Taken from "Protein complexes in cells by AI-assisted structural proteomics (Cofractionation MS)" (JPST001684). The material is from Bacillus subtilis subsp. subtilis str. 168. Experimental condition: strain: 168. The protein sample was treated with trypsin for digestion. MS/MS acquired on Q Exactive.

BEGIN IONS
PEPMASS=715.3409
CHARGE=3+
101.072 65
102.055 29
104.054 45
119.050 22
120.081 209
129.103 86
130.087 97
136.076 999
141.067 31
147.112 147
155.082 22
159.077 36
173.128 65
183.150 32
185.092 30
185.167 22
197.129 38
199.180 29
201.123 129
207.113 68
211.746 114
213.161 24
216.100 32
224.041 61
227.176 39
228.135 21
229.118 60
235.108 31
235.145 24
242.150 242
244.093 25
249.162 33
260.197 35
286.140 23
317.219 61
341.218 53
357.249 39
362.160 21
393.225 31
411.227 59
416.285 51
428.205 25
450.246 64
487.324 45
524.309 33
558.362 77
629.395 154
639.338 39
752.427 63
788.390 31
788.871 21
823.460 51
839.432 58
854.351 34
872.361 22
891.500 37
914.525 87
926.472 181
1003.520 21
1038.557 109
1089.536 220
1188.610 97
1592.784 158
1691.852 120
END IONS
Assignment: QTYFSMNYASQALDIYTK [0.90]
Molecular formula: C97H142N22O31S | Calculated mass: 2142.9932 Da | Backbone bonds with an ion: 8 of 17 | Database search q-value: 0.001 | Protein match: Response regulator aspartate phosphatase J (rapJ, O34327) | Taxon: Bacillus subtilis | Precursor neutral mass: 2143.001 Da
What each peak is: 136.076 [imm(Y)]; 120.081 [imm(F)]; 147.112 [y1]; 1038.557 [y9]; 130.087 [y1-NH3]; 129.103 [y1-H2O]; 101.072 [a1]; 752.427 [y6]; 411.227 [y3]; 823.460 [y7]; 104.054 [imm(M)]; 639.338 [y5]; 854.351 [b7-H2O]; 524.309 [y4]; 872.361 [b7]